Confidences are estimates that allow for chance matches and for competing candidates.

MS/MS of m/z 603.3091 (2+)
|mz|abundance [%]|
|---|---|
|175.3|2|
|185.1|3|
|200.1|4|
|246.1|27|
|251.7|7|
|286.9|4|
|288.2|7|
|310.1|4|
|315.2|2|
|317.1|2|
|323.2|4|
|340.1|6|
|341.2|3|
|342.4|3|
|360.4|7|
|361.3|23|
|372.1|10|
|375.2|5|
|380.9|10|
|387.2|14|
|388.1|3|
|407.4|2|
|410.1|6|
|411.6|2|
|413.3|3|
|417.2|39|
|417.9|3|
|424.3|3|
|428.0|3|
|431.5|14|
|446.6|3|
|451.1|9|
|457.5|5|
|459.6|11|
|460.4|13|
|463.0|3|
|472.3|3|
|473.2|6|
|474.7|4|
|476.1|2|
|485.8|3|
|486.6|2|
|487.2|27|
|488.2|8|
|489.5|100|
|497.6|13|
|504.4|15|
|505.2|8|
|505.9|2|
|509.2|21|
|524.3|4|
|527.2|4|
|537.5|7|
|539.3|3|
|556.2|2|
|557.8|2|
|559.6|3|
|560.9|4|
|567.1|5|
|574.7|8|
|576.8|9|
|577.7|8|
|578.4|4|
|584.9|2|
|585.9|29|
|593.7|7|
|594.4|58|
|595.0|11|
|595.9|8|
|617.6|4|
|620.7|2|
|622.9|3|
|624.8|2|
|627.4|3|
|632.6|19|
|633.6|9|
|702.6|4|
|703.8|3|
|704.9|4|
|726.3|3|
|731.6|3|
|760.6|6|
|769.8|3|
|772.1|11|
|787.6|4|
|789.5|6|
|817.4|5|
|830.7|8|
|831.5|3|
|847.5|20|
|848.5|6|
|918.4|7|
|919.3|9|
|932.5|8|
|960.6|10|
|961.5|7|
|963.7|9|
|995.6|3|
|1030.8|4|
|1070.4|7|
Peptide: TGEASKKEEAR 0.99
PTMs: none
Calculated mass: 1204.6048 Da
Mass error: -0.9 ppm
Explained intensity: 28%
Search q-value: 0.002
From protein: Serrate RNA effector molecule homolog (Srrt, Q99MR6)
Protein's organism: Mus musculus
What each peak is:
175.3	y1
246.1	y2
375.2	y3
504.4	y4
632.6	y5
760.6	y6
380.9	y6 2+
847.5	y7
288.2	b3
702.6	b7
960.6	b9
487.2	y4-NH3
594.4	prec-H2O 2+
488.2	y4-NH3 iso1
633.6	y5 iso1
848.5	y7 iso1
961.5	b9 iso1

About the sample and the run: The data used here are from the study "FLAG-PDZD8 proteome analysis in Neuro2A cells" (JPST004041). The sample material stems from Mus musculus. Sample details: strain: Neuro2A; material: cells; extract: anti-FLAG immunoprecipitate, SDS-PAGE. Digestion: trypsin. Spectra from LTQ Orbitrap. Fragment masses are of low resolution, good to about 0.5 m/z.